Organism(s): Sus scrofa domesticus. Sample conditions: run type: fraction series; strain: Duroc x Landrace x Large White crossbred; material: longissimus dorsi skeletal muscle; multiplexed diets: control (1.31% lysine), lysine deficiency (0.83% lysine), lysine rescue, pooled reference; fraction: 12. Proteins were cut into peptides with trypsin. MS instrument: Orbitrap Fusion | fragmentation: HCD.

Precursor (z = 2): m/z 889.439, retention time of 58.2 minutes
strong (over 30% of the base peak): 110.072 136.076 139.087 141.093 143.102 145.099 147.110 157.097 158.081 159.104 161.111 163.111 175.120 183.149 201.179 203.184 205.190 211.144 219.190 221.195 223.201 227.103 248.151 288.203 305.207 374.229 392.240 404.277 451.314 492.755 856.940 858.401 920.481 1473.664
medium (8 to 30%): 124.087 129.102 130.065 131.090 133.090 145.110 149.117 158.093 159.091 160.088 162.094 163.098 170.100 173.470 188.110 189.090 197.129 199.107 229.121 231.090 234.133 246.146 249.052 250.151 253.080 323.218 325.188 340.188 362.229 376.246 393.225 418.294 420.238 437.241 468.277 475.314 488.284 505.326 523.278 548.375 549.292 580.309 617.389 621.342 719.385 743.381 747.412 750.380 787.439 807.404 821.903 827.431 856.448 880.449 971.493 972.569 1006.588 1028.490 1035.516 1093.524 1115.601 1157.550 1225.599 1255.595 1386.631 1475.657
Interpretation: (itraq8)-SMGYDLGEVEFAR
Chance of being right: 0.99
Modified residues: an iTRAQ 8-plex tag on the N-terminus; Matched intensity: 18%; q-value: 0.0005; Measured neutral mass: 1776.863 Da; Cleavage: one end was not made by the enzyme; Stretches of unproven order: V9-E10, F11-A12
Labelled peaks:
175.12 y1 +R
393.23 y3 +FA
621.34 y5 +VE
750.38 y6 +E
807.40 y7 +G
920.48 y8 +L
1035.52 y9 +D
1255.60 y11 +GY
1386.63 y12 +M
392.24 b1 +(itraq8)-S
523.28 b2 +M
580.31 b3 +G
743.38 b4 +Y
858.40 b5 +D
971.49 b6 +L
1028.49 b7 +G
1157.55 b8 +E
158.09 y1-NH3
880.45 p-H2O++
136.08 imm(Y)